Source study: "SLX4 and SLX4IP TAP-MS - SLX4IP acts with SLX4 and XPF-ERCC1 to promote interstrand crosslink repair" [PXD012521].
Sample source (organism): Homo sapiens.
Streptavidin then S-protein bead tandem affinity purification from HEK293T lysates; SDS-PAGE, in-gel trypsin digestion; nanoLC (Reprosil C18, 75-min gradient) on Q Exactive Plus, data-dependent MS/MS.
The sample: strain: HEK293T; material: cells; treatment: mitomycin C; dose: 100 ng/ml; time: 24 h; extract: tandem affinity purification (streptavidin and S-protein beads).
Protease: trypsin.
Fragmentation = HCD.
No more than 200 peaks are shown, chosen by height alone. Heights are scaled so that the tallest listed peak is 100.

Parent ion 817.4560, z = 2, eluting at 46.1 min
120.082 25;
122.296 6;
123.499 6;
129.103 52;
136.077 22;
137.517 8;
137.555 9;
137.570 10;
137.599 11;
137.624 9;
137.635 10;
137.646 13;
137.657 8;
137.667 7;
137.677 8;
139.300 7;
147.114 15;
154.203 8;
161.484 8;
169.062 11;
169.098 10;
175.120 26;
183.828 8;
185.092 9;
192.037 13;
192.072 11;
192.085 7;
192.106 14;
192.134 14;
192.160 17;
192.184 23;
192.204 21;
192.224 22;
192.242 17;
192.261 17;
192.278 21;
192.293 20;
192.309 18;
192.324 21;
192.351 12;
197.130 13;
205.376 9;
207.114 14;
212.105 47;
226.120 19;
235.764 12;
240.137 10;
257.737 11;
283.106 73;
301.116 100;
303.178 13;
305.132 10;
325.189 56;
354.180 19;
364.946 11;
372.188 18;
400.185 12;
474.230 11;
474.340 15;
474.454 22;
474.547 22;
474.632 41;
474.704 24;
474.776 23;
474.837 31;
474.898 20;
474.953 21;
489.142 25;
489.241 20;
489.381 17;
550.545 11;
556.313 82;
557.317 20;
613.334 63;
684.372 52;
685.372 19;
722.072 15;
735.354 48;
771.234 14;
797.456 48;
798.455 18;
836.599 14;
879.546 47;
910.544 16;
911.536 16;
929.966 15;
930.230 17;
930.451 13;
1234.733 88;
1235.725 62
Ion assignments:
  129.103 y1-H2O
  147.114 y1
  169.062 b2-H2O
  226.120 int AGP
  283.106 b3-H2O
  301.116 b3
  325.189 int PNI
  372.188 a4
  400.185 b4
  556.313 y6
  557.317 y6 13C
  613.334 y7
  684.372 y8
  685.372 y8 13C
  797.456 y9
  798.455 y9 13C
  910.544 y10
  1234.733 y13
Proposed sequence: EGNVPNIIIAGPPGTGK, confident, 99%
Modifications: none | Chemical formula: C72H120N20O23 | Calculated mass: 1632.8835 Da | Precursor mass error: +8.5 ppm | Intensity explained: 38% | Bonds covered: 8 of 16 | From protein: Replication factor C subunit 2 (RFC2, P35250) | Location: 66-82 | Precursor neutral mass: 1632.897 Da | Order not fixed by the main ion series: E1-N3, P5-I7, P12-G16